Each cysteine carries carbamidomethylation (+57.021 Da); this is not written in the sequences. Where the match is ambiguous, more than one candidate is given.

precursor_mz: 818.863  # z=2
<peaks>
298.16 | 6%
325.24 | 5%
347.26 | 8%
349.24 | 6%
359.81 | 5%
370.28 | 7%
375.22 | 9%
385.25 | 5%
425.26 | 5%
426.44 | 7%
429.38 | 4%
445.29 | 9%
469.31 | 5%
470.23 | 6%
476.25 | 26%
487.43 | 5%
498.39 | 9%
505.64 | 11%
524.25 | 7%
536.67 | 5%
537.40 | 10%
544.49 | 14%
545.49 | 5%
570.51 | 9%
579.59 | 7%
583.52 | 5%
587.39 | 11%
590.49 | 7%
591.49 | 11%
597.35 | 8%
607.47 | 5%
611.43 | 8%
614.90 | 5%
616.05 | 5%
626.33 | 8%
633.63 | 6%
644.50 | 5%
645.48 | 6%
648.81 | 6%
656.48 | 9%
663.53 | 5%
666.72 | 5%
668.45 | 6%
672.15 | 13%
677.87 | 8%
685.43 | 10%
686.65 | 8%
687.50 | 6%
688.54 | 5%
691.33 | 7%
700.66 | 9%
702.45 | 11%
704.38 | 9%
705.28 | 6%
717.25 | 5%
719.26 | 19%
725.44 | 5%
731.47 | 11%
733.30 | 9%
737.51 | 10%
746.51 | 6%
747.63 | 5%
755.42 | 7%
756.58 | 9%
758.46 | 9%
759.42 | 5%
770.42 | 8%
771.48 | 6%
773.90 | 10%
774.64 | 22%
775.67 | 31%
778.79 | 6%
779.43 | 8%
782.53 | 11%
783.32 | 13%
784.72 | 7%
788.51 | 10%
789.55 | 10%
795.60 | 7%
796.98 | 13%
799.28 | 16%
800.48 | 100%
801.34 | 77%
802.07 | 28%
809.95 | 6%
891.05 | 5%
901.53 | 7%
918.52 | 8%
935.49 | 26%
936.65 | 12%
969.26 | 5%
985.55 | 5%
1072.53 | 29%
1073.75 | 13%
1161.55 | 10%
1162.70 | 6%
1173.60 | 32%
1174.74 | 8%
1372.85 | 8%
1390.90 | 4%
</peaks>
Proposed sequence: YTAQTHDTQDEATR [firm, 99%]
Chemical formula: C66H101N21O28 | Calculated mass: 1635.7125 Da | Intensity explained: 34% | Bond coverage: 8 of 13 | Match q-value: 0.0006 | Protein match: Molybdopterin oxidoreductase, iron-sulfur binding subunit (MXAN_6079, Q1CZF9) | Organism: Myxococcus xanthus | Observed mass: 1635.711 Da | Peptide ends: one end was not made by the enzyme | Order not fixed by the main ion series: T2-Q4, D7-T8, A12-R14
Matched peaks:
m/z 347.26: y3
m/z 476.25: y4
m/z 587.39: y10++
m/z 591.49: y5
m/z 685.43: b6-NH3
m/z 702.45: b6
m/z 719.26: y6
m/z 737.51: y13++
m/z 799.28: b7-H2O
m/z 800.48: b7-NH3
m/z 901.53: b8-NH3
m/z 918.52: b8
m/z 935.49: y8
m/z 936.65: y8 M+1
m/z 1072.53: y9
m/z 1161.55: b10
m/z 1162.70: b10 M+1
m/z 1173.60: y10
m/z 1174.74: y10 M+1

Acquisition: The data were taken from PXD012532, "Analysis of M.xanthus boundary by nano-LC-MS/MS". The biological source of the sample is Myxococcus xanthus DK 1622. Proteomics of Myxococcus xanthus colony boundaries formed between wild-type DK1622 and the incompatible immunity mutant ΔMXAN_0049 on agar plates. Cells from the boundary zone are compared with cells from non-boundary interaction zones (DK1622 against DK1622 and ΔMXAN_0049 against ΔMXAN_0049), with three biological replicates each. The sample: strain: DK1622; material: colony cells from interaction zone; medium: CTT agar (1.5%); pairing: wild type with wild type (non-boundary); genotype: wild type. Enzymatic digestion was performed using trypsin. Instrument: LTQ Orbitrap Velos; fragmentation: CID. Expect fragment mass errors of up to 0.5 m/z.